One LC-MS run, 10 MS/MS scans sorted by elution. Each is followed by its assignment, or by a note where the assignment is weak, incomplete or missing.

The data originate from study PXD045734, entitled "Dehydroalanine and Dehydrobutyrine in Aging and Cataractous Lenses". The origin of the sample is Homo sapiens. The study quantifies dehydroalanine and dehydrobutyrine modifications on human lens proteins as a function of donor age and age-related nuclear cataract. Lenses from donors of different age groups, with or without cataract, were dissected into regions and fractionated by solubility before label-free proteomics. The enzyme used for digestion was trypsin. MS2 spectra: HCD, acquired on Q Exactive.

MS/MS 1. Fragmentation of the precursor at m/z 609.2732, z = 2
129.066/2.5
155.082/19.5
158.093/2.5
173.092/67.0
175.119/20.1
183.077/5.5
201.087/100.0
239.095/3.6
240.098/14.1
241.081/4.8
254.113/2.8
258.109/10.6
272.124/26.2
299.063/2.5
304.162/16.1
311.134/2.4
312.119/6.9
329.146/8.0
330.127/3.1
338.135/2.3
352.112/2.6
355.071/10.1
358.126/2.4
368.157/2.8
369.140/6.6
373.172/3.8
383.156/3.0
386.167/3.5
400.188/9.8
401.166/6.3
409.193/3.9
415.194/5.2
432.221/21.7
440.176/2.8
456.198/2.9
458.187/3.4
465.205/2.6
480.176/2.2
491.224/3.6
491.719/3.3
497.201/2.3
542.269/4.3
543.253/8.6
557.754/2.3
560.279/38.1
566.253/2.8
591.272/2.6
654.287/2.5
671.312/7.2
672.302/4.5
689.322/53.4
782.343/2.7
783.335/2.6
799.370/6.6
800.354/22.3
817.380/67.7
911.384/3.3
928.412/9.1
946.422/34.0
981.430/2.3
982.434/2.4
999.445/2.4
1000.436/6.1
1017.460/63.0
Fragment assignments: 158.09: y_1-NH3, 173.09: a_2, 175.12: y_1, 183.08: b_2-H2O, 201.09: b_2, 240.10: int(EQ-H2O), 254.11: b_3-H2O, 258.11: int(EQ), 272.12: b_3, 304.16: y_2, 311.13: int(AEQ-H2O), 312.12: int(EAE-H2O), 329.15: int(AEQ), 330.13: int(EAE), 373.17: a_4, 383.16: b_4-H2O, 386.17: int(QQ[Deamidated]Q), 400.19: y_6-H2O^2+, 401.17: b_4, 409.19: y_6^2+, 415.19: y_3-NH3, 432.22: y_3, 458.19: int(EAEQ), 465.21: y_7-NH3^2+, 542.27: y_4-H2O, 543.25: y_4-NH3, 560.28: y_4, 671.31: y_5-H2O, 672.30: y_5-NH3, 689.32: y_5, 799.37: y_6-H2O, 800.35: y_6-NH3, 817.38: y_6, 928.41: y_7-H2O, 946.42: y_7, 999.45: y_8-H2O, 1000.44: y_8-NH3, 1017.46: y_8
Rank 1: AEAEQQ[Deamidated]QQER (firm)
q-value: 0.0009; Protein: Phakinin (BFSP2, Q13515); Observed mass: 1216.532 Da; Residues whose order the peaks leave open: A1-E2

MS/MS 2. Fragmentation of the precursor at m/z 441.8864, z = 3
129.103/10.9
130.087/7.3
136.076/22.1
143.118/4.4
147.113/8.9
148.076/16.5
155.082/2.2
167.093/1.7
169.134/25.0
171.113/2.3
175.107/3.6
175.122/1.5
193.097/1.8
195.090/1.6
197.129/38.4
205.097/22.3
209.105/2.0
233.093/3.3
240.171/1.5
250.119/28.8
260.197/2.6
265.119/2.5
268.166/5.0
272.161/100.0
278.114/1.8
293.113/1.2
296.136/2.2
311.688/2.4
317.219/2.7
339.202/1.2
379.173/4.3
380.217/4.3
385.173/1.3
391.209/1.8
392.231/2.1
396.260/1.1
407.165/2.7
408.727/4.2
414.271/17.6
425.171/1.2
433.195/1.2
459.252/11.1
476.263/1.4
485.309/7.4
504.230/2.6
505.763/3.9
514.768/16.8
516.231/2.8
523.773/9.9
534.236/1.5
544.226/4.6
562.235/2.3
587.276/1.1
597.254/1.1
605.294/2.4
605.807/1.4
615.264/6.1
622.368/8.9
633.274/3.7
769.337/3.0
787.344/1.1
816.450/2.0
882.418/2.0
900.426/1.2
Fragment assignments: 129.10: y_1-H2O, 130.09: y_1-NH3, 136.08: imm Y, 147.11: y_1, 250.12: a_2, 260.20: y_2, 268.17: int(PGL), 278.11: b_2, 296.14: int(TGH), 311.69: y_6^2+, 317.22: y_3, 339.20: int(APGL), 380.22: y_7^2+, 396.26: y_4-H2O, 408.73: y_8^2+, 414.27: y_4, 433.20: int(TGHH), 459.25: y_9^2+, 485.31: y_5, 514.77: y_10-H2O^2+, 523.77: y_10^2+, 622.37: y_6, 816.45: y_8
Rank 1: [Carbamidomethyl]-GYETGHHAPGLK (fair)
Observed mass: 1322.637 Da

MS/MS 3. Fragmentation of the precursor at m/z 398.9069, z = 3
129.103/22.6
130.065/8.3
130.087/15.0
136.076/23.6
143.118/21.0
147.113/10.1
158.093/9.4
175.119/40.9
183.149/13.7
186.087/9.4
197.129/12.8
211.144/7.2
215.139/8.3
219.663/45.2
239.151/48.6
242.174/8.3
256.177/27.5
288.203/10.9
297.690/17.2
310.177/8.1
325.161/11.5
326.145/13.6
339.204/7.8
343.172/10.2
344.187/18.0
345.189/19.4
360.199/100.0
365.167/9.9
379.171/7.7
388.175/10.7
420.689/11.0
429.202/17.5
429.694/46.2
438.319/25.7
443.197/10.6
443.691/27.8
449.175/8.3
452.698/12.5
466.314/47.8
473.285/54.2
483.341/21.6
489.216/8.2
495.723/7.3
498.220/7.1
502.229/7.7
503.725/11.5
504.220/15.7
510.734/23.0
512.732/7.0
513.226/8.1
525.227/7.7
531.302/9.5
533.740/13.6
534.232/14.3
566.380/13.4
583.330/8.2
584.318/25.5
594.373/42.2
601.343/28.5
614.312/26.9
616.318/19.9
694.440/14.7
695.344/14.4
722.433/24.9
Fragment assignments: 158.09: y_1-NH3, 175.12: y_1, 239.15: b_2-NH3, 256.18: b_2, 297.69: b_5^2+, 339.20: int(PLQ), 343.17: y_3-NH3, 360.20: y_3, 438.32: a_4, 466.31: b_4, 473.29: y_4, 566.38: a_5, 584.32: y_5-NH3, 594.37: b_5, 601.34: y_5, 694.44: a_6, 722.43: b_6
Rank 1: VRPLQQLGQR (firm)
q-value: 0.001; Protein: Carbonic anhydrase 4 (CA4, P22748); Observed mass: 1193.699 Da; Residues whose order the peaks leave open: V1-R2, P3-L4, G8-Q9

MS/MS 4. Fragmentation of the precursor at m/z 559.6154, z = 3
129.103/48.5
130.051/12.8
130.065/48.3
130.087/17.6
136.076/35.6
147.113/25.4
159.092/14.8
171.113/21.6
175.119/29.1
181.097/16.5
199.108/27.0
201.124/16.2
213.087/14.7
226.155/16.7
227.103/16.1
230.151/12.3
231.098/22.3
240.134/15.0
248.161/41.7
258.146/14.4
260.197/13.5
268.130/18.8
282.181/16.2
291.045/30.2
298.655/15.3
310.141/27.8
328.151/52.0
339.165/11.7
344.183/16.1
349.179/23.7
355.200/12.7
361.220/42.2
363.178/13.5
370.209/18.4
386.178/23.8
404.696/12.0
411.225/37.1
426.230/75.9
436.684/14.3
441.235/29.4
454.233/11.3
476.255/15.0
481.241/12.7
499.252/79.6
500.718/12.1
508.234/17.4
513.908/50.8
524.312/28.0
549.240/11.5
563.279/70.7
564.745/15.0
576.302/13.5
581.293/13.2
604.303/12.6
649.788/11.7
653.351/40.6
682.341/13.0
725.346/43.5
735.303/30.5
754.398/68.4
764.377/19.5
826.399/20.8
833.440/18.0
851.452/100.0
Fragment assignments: 129.10: y_1-H2O, 130.09: y_1-NH3, 136.08: imm Y, 147.11: y_1, 171.11: int(TP-CO), 181.10: int(TP-H2O), 199.11: int(TP), 213.09: int(ET-H2O), 226.16: int(PK), 227.10: int(EP), 230.15: y_2-H2O, 231.10: int(ET), 240.13: int(KE-H2O), 248.16: y_2, 258.15: int(KE), 298.66: b_5^2+, 310.14: int(PET-H2O), 328.15: int(PET), 344.18: int(TEL), 355.20: int(PKE), 363.18: b_6^2+, 370.21: b_3, 404.70: b_7-H2O^2+, 411.23: y_3, 426.23: y_7^2+, 441.24: int(PTEL), 481.24: b_4-H2O, 499.25: b_4, 524.31: y_4, 581.29: y_10-NH3^2+, 653.35: y_5, 682.34: int(PKEPET), 725.35: b_6, 754.40: y_6, 826.40: b_7, 833.44: y_7-H2O, 851.45: y_7
Rank 1: [Carbamidomethyl]-SPKEPETPTELYTK (fair)
Observed mass: 1675.824 Da

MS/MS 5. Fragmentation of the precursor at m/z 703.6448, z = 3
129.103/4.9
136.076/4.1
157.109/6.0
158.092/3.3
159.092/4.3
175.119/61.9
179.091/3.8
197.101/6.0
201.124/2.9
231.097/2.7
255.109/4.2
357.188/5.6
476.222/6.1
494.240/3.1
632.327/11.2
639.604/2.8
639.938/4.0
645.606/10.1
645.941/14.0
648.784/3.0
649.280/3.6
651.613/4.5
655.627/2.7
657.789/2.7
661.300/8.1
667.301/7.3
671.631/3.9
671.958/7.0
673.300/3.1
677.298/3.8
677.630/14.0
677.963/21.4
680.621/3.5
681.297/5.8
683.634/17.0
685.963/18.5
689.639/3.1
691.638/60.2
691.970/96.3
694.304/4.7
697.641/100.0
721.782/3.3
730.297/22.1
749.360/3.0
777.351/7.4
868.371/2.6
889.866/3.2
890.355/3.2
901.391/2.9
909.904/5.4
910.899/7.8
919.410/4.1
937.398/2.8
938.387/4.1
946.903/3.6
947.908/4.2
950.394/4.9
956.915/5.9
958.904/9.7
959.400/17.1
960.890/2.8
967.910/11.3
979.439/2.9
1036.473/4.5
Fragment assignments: 157.11: y_1-H2O, 158.09: y_1-NH3, 175.12: y_1, 357.19: b_3, 476.22: y_4-H2O, 494.24: y_4, 632.33: y_5-H2O, 651.61: y_17^3+, 657.79: y_11-H2O^2+, 697.64: p-H2O^3+, 721.78: b_13-NH3^2+, 730.30: b_13^2+, 749.36: a_7, 777.35: b_7, 868.37: y_15-NH3^2+, 901.39: b_16-H2O^2+, 937.40: b_8, 958.90: b_17-H2O^2+, 959.40: b_17-NH3^2+, 967.91: b_17^2+
Rank 1: RAEFSGEC[Carbamidomethyl]SNLADRGFDR and a sodium ion in place of a proton (+21.982 Da), position not fixed by the fragments (tentative)
Observed mass: 2107.913 Da

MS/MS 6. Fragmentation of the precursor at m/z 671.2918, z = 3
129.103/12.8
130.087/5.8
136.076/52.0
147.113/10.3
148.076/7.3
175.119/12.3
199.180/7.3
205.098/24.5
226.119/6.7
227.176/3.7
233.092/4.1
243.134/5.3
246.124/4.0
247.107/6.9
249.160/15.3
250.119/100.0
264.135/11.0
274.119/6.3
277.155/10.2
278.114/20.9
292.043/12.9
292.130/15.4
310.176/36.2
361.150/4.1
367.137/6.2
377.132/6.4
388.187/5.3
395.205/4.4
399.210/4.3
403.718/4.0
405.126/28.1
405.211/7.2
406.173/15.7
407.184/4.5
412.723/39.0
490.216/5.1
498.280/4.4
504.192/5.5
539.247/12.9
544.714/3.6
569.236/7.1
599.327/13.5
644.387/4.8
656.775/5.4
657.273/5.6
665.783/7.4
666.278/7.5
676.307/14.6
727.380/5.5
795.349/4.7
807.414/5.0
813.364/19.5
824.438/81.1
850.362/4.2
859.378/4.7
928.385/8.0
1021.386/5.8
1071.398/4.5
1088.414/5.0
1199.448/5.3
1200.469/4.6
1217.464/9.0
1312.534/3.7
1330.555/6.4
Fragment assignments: 129.10: y_1-H2O, 130.09: y_1-NH3, 136.08: imm Y, 147.11: y_1, 199.18: int(IL-CO), 227.18: int(IL), 243.13: int(LE), 249.16: int(YI-CO), 250.12: a_2, 264.14: int(YQ-CO), 277.16: int(YI), 278.11: b_2, 292.13: int(YQ), 310.18: y_2, 367.14: int(HGGD), 405.21: int(QYI), 406.17: b_3, 407.18: y_7^2+, 539.25: y_5, 544.71: y_9^2+, 569.24: b_4, 656.78: y_11-H2O^2+, 657.27: y_11-H2O^2+ 13C, 665.78: y_11^2+, 666.28: y_11^2+ 13C, 676.31: y_6, 795.35: y_7-H2O, 813.36: y_7, 928.39: y_8, 1071.40: y_9-NH3, 1088.41: y_9, 1199.45: y_10-H2O, 1217.46: y_10, 1312.53: y_11-H2O, 1330.56: y_11
Rank 1: [Carbamidomethyl]-GYQYILEC[Carbamidomethyl]DHHGGDYK (fair)
Observed mass: 2010.854 Da

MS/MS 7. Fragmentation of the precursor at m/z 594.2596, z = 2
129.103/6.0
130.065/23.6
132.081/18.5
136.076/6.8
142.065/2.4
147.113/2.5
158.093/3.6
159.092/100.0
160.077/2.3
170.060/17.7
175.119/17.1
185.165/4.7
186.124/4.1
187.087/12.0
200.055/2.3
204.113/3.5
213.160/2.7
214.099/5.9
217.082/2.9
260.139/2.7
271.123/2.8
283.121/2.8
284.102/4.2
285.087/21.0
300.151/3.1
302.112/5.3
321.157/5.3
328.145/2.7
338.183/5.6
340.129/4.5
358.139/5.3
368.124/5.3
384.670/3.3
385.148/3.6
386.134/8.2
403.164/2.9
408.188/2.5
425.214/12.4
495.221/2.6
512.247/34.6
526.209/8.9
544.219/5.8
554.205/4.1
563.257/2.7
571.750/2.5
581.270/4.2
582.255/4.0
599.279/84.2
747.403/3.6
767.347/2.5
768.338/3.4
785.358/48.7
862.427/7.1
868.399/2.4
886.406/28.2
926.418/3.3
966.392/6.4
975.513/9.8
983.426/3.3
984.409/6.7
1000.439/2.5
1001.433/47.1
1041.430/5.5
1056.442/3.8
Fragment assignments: 136.08: imm Y, 158.09: y_1-NH3, 159.09: imm W, 175.12: y_1, 217.08: int(N[Deamidated]T), 284.10: b_2-H2O, 285.09: b_2-NH3, 302.11: b_2, 321.16: y_2-NH3, 338.18: y_2, 384.67: y_6-NH3^2+, 385.15: b_3-H2O, 386.13: b_3-NH3, 403.16: b_3, 408.19: y_3-NH3, 425.21: y_3, 495.22: y_4-NH3, 512.25: y_4, 581.27: y_5-H2O, 582.26: y_5-NH3, 599.28: y_5, 767.35: y_6-H2O, 768.34: y_6-NH3, 785.36: y_6, 868.40: y_7-H2O, 886.41: y_7, 983.43: y_8-H2O, 984.41: y_8-NH3, 1001.43: y_8
Rank 1: WN[Deamidated]TWSSSYR (firm)
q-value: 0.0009; Protein: Beta-crystallin B1 (CRYBB1, P53674); Observed mass: 1186.505 Da; Residues whose order the peaks leave open: none

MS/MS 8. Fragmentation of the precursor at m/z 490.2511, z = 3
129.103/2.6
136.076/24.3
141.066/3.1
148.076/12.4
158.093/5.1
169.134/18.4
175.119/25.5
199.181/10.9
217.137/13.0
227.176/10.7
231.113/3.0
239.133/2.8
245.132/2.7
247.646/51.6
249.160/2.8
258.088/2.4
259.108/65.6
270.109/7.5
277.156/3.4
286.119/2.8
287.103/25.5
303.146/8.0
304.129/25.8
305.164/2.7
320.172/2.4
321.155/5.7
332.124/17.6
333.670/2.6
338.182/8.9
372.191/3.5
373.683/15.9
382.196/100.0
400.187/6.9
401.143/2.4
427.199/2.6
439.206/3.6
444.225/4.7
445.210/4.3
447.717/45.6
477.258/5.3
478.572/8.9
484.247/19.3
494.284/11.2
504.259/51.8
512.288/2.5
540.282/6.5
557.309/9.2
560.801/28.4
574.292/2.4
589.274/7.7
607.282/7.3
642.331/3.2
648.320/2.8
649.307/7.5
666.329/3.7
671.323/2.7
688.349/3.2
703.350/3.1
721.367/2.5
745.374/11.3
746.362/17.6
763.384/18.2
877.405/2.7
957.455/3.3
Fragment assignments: 136.08: imm Y, 158.09: a_1, 175.12: y_1, 199.18: int(LL-CO), 217.14: int(LM-CO), 227.18: int(LL), 239.13: y_3-NH3^2+, 245.13: int(LM), 247.65: y_3^2+, 249.16: int(YL-CO), 270.11: int(PGD), 277.16: int(YL), 320.17: int(YR), 321.16: a_2, 332.12: b_2-NH3, 333.67: y_5^2+, 373.68: y_6-NH3^2+, 382.20: y_6^2+, 439.21: y_7-NH3^2+, 444.23: b_3-H2O, 445.21: b_3-NH3, 447.72: y_7^2+, 477.26: y_3-NH3, 484.25: p-H2O^3+, 494.28: y_3, 504.26: y_8^2+, 557.31: b_4-H2O, 560.80: y_9^2+, 589.27: int(PGDYR), 642.33: y_10^2+, 648.32: y_5-H2O, 649.31: y_5-NH3, 666.33: y_5, 688.35: b_5-H2O, 745.37: y_6-H2O, 746.36: y_6-NH3, 763.38: y_6, 877.41: y_7-NH3, 957.46: b_8-H2O
Rank 1: [Carbamidomethyl]-QYLLMPGDYRR (fair)
Observed mass: 1467.731 Da

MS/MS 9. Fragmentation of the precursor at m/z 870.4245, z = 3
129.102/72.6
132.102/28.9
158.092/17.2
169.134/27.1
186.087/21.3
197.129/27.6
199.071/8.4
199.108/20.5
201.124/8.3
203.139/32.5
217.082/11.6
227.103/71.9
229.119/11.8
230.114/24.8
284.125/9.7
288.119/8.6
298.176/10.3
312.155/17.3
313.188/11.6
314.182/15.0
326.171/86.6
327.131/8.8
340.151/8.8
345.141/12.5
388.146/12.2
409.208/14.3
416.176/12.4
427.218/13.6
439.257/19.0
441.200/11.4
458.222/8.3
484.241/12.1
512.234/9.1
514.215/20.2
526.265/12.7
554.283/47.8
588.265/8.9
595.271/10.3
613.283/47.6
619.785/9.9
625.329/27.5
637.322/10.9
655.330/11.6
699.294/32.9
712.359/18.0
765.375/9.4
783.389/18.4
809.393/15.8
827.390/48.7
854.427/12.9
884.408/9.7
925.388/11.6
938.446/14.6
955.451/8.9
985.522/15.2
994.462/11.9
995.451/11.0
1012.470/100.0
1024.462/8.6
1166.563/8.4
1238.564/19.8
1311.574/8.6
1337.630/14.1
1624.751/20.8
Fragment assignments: no ion series assigned
Rank 1: unidentified
Observed mass: 2608.252 Da

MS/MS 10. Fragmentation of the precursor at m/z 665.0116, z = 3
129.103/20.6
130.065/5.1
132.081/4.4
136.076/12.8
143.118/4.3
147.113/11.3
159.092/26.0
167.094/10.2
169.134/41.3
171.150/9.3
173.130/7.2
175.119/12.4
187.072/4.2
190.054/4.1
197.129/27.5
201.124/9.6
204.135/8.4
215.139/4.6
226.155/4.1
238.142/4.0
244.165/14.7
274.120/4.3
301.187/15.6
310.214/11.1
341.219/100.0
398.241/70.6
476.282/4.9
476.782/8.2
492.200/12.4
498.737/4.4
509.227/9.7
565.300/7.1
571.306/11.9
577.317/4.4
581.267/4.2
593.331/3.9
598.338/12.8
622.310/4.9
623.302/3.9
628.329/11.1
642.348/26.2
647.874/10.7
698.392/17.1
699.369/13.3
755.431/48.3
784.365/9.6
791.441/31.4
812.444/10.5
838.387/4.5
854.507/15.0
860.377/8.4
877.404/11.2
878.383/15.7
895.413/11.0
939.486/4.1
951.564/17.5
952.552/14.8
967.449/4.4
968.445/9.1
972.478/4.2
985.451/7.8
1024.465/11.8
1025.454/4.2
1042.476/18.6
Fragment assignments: 129.10: y_1-H2O, 147.11: y_1, 159.09: imm W, 169.13: int(PV-CO), 187.07: int(EG), 197.13: int(PV), 226.16: y_2-H2O, 244.17: y_2, 310.21: int(PVL), 341.22: y_3, 476.28: y_9^2+, 492.20: b_3-NH3, 509.23: b_3, 571.31: y_5, 593.33: y_11^2+, 622.31: b_4, 642.35: y_6, 755.43: y_7, 854.51: y_8, 877.40: b_7-H2O, 878.38: b_7-NH3, 895.41: b_7, 1024.47: b_8-H2O, 1025.45: b_8-NH3, 1042.48: b_8
Rank 1: QWH[Carbamidomethyl]LEGSFPVLATEPPK (tentative); [Carbamidomethyl]-QWHLEGSFPVLATEPPK (speculative)
Observed mass: 1992.013 Da